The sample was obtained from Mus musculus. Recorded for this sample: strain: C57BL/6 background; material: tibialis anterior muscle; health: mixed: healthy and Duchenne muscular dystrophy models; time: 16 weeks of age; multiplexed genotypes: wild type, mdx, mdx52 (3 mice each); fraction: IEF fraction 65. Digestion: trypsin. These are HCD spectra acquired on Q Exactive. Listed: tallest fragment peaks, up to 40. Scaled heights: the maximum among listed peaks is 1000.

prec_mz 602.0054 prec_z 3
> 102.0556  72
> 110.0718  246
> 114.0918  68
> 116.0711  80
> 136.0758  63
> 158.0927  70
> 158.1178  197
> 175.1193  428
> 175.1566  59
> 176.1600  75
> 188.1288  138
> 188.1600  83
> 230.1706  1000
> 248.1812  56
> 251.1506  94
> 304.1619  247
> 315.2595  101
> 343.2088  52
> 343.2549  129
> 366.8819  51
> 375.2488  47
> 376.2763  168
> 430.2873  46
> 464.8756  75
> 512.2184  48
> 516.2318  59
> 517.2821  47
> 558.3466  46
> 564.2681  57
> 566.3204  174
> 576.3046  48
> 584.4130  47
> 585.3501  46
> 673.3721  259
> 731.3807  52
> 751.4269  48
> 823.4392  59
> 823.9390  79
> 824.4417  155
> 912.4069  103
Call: (+229.16)-LSQDINK(+229.16)NEER
Confidence: 0.99
Modifications: a TMT 6/10/11-plex tag on the N-terminus and a TMT 6/10/11-plex tag on K7
Elemental formula: C70[13C]8H132N20[15N]2O26
Mass error: +2.9 ppm
Explained intensity: 53%
Cleavages seen: 6 of 10
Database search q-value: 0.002
Measured neutral mass: 1802.994 Da
Marked peaks: 102.06: immonium E, 158.09: y1-NH3, 175.12: y1, 230.17: cleaved tag, 304.16: y2, 315.26: a1, 343.25: b1, 430.29: b2, 558.35: b3, 566.32: y7++, 673.37: b4, 731.38: y10++